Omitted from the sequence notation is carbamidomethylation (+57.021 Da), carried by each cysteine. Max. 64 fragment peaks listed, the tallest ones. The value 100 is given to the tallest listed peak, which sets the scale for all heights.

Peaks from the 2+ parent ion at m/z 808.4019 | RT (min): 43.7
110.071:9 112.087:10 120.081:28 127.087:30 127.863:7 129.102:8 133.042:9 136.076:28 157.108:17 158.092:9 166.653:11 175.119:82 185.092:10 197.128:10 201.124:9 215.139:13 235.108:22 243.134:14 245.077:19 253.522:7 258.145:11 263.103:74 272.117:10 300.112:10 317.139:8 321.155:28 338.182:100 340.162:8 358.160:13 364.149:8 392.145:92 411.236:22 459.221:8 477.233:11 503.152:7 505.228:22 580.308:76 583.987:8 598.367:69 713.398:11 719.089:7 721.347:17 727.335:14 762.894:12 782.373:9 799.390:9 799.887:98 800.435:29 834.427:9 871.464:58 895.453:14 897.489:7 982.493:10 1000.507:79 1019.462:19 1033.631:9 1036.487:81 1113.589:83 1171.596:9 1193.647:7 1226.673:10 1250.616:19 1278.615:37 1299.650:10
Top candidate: RCQYILSDLEYR
Assignment confidence: near certain
Mods: only the fixed ones; Elemental formula: C70H110N20O22S; Calculated monoisotopic mass: 1614.7824 Da; Precursor mass error: +4.2 ppm; Intensity explained: 47%; Bonds covered: 7 of 11; Protein's organism: Homo sapiens; Precursor neutral mass: 1614.789 Da; Stretches of unproven order: R1-C2, Y4-I5, S7-D8, L9-E10
Marked peaks:
110.071 9 unknown
112.087 10 Imm-R-NH3
120.081 28 unknown
127.087 30 unknown
127.863 7 unknown
129.102 8 unknown
133.042 9 Imm-C(cam)
136.076 28 Imm-Y
157.108 17 y1-H2O
158.092 9 y1-NH3
166.653 11 unknown
175.119 82 y1
185.092 10 unknown
197.128 10 unknown
201.124 9 internal LS
215.139 13 internal LE-CO
235.108 22 unknown
243.134 14 internal LE
245.077 19 unknown
253.522 7 unknown
258.145 11 unknown
263.103 74 unknown
272.117 10 unknown
300.112 10 b2-NH3
317.139 8 b2
321.155 28 y2-NH3
338.182 100 y2
340.162 8 unknown
358.160 13 internal DLE
364.149 8 unknown
392.145 92 unknown
411.236 22 unknown
459.221 8 unknown
477.233 11 unknown
503.152 7 unknown
505.228 22 unknown
580.308 76 y4
583.987 8 unknown
598.367 69 unknown
713.398 11 unknown
719.089 7 unknown
721.347 17 b5
727.335 14 unknown
762.894 12 unknown
782.373 9 y6
799.390 9 prec-H2O++
799.887 98 prec-NH3++
800.435 29 unknown
834.427 9 b6
871.464 58 unknown
895.453 14 y7
897.489 7 unknown
982.493 10 unknown
1000.507 79 unknown
1019.462 19 b8-NH3
1033.631 9 unknown
1036.487 81 b8
1113.589 83 unknown
1171.596 9 y9
1193.647 7 unknown
1226.673 10 unknown
1250.616 19 a10
1278.615 37 b10
1299.650 10 y10

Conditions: The sample material stems from Homo sapiens. Sample conditions: clinical group: histologically normal; time: adult; material: esophagus; extract: basic reversed-phase peptide fractionation; method: basic reversed-phase fractionation, LTQ Orbitrap Velos; fraction: 10. The digesting enzyme was trypsin. Precursors were fragmented using HCD.